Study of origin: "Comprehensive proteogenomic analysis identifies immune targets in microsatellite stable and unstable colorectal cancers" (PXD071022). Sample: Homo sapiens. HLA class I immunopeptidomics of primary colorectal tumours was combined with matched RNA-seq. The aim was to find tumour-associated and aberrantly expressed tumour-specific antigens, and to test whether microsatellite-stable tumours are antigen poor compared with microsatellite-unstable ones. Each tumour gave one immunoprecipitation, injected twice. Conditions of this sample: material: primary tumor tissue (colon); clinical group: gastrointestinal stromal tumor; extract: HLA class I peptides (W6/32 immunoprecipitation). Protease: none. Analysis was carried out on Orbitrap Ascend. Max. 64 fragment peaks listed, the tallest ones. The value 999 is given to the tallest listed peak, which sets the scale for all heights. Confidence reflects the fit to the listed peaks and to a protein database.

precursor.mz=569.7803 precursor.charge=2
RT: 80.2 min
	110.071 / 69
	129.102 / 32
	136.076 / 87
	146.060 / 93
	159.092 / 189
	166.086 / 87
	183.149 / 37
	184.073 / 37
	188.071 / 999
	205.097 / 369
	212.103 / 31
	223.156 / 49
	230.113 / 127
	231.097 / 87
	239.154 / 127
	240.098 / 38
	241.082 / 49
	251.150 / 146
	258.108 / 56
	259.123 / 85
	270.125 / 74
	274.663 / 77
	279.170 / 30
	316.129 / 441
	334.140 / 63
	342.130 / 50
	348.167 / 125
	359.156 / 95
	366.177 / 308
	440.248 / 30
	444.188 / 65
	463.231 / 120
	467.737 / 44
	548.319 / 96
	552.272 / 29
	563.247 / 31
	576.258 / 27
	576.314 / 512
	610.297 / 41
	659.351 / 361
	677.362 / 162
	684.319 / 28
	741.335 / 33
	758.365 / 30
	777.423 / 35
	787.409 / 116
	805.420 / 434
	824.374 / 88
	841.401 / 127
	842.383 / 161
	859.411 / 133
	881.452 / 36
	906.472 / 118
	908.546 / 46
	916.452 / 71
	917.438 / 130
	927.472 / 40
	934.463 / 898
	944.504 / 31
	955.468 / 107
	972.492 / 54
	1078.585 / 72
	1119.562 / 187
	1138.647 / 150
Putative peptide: HLDPITQEW
Est. probability: 0.99
PTMs: none | Error: +0.5 ppm | Share of listed intensity explained: 61% | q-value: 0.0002 | Protein: Oxysterol-binding protein-related protein 5 (OSBPL5, Q9H0X9) | Location: 697-705 | Organism: Homo sapiens | Neutral mass: 1137.546 Da
Ion assignments:
110.07 → imm H
159.09 → imm W
205.10 → y1
212.10 → internal TQ-18
223.16 → a2
230.11 → internal TQ
240.10 → internal QE-18
251.15 → b2
258.11 → internal QE
316.13 → y2-18
334.14 → y2
348.17 → b3-18
359.16 → internal TQE
366.18 → b3
440.25 → internal PITQ
444.19 → y3-18
463.23 → b4
467.74 → b8^2+
548.32 → a5
563.25 → y4
576.31 → b5
659.35 → b6-18
677.36 → b6
777.42 → a7
787.41 → b7-18
805.42 → b7
906.47 → a8
916.45 → b8-18
917.44 → b8-17
934.46 → b8